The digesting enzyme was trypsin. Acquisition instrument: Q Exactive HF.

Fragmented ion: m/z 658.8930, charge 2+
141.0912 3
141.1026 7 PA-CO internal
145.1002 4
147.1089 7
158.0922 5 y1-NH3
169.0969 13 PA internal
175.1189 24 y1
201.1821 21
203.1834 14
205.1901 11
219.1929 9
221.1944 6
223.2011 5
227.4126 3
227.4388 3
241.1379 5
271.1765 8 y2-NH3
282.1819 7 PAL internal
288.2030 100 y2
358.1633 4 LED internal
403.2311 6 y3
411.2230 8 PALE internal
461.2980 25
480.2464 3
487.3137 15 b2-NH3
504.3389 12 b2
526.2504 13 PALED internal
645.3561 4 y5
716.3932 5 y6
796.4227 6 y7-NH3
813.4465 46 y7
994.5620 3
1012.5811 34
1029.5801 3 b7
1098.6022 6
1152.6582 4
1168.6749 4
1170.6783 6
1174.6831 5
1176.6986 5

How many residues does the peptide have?
Residues: 9.

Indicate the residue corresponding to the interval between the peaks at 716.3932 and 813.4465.
The match is proline (P): gap 97.0533, residue mass 97.0528.

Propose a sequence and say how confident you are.
#1 AK(itraq8)PALEDLR, probability 99%

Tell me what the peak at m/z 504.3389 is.
m/z 504.3389 is identified as b2, representing the first 2 residues (AK), charge 1+.